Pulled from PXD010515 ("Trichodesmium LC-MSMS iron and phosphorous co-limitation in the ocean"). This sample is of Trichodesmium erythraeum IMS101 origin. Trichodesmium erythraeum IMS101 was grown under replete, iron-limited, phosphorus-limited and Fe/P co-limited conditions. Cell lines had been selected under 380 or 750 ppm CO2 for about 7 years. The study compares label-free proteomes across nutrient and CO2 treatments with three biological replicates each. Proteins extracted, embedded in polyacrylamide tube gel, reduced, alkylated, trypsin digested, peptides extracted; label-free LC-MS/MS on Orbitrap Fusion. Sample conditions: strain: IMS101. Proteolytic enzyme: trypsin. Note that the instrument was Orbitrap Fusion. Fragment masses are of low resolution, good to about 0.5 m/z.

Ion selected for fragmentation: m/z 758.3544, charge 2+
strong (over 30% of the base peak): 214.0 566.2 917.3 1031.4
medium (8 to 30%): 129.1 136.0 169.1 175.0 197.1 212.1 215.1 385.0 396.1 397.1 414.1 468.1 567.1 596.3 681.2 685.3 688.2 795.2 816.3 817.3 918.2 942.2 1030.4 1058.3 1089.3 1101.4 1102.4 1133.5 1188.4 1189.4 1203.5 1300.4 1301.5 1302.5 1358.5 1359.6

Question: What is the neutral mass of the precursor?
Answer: That works out to 1514.694 Da: (m/z − 1.00728) × 2.

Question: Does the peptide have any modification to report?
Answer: No, there is none to report.

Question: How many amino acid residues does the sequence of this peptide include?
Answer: Length: 12 residues.

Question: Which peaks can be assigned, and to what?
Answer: y1 +R = 175.0, y4 +PFF = 566.2, y5 +D = 681.2, y6 +N = 795.2, y7 +F = 942.2, y8 +F = 1089.3, y9 +N = 1203.5, y10 +P = 1300.4, y4 13C = 567.1

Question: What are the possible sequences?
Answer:
  NTPNFFNDPFFR, 99%

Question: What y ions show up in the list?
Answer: y1, y4, y5, y6, y7, y8, y9 and y10.

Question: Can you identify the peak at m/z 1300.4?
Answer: m/z 1300.4 is assigned as y10, that is, the last 10 residues (PNFFNDPFFR), charge 1+.

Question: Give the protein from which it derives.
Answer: Peptidase S1 and S6, chymotrypsin/Hap (Tery_4416, Q10WH0), residues 99 to 110.